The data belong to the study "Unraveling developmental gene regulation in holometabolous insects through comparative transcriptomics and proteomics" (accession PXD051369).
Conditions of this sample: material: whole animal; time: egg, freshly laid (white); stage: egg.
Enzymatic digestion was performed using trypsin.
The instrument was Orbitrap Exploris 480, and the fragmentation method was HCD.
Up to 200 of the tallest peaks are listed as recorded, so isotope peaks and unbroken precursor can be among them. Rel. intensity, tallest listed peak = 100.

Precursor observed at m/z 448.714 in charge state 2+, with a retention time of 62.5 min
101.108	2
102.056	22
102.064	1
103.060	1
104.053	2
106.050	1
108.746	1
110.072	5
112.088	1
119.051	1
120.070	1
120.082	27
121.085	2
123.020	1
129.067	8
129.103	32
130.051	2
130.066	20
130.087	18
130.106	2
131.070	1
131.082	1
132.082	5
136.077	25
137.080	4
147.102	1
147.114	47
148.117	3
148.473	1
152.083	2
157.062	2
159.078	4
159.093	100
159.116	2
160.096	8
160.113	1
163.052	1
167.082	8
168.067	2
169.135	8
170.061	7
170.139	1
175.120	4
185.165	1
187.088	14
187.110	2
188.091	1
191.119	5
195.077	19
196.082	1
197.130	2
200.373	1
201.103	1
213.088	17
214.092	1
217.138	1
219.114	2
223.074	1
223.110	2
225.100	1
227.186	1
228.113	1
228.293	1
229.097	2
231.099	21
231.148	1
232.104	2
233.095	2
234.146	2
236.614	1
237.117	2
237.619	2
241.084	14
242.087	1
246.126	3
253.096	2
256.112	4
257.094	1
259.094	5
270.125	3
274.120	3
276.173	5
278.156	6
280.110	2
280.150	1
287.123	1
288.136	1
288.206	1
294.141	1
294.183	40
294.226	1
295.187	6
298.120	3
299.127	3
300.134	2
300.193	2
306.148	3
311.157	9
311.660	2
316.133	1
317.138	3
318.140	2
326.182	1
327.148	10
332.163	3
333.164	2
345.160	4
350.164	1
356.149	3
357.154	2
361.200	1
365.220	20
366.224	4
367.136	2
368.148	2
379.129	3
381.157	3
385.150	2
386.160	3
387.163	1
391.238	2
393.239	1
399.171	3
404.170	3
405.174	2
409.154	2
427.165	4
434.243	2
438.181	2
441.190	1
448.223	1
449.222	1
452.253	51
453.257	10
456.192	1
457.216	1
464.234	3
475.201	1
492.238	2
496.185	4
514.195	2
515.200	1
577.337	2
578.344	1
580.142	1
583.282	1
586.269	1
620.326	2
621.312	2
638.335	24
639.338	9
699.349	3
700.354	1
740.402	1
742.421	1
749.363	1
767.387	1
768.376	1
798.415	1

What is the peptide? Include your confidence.
- EEWSAFK	firm

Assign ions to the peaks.
101.108 is imm K | 102.056 is a1 | 103.060 is a1 13C | 120.082 is imm F | 121.085 is imm F 13C | 129.103 is y1-18 | 130.087 is y1-17 | 131.082 is int(SA-28) | 147.114 is y1 | 148.117 is y1 13C | 159.078 is int(SA) | 159.093 is imm W | 160.096 is imm W 13C | 191.119 is int(AF-28) | 219.114 is int(AF) | 231.099 is a2 | 232.104 is a2 13C | 241.084 is b2-18 | 242.087 is b2-18 13C | 246.126 is int(WS-28) | 256.112 is int(WS-18) | 259.094 is b2 | 274.120 is int(WS) | 276.173 is y2-18 | 288.136 is int(EW-28) | 294.183 is y2 | 295.187 is y2 13C | 298.120 is int(EW-18) | 306.148 is int(SAF) | 311.157 is y5-17^2 | 311.660 is y5-17^2 13C | 316.133 is int(EW) | 327.148 is int(WSA-18) | 345.160 is int(WSA) | 365.220 is y3 | 366.224 is y3 13C | 427.165 is b3-18 | 434.243 is y4-18 | 452.253 is y4 | 453.257 is y4 13C | 514.195 is b4-18 | 515.200 is b4-18 13C | 620.326 is y5-18 | 621.312 is y5-17 | 638.335 is y5 | 639.338 is y5 13C | 749.363 is y6-18

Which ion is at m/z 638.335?
m/z 638.335 is assigned as y5, that is, the last 5 residues (WSAFK), charge 1+.